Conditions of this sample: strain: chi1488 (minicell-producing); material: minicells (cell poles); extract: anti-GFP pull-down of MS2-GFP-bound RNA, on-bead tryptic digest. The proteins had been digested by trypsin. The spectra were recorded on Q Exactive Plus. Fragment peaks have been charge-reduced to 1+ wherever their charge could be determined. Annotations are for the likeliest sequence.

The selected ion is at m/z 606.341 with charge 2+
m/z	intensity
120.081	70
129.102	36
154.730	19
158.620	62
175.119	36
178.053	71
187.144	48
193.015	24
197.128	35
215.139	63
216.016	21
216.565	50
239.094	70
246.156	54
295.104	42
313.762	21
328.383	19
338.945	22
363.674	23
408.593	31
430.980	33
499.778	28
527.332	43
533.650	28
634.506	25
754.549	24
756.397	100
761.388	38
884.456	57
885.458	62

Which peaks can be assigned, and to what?
y7+ 756.40, b2+ 215.14, y8+ iso1 885.46, y8+ 884.46, y2+ 246.16, a2+ 187.14, y5+ 527.33, y1+ 175.12, b2-H2O+ 197.13

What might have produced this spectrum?
LTLQDNPAIAR, probability 99%

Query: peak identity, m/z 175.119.
The annotation at m/z 175.119 is y1+, which stands for the last residue (R), charge 1+.

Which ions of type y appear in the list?
y1, y2, y5, y7 and y8.

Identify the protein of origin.
Uncharacterized N-acetyltransferase YjgM (yjgM, P39337), residues 14 to 24.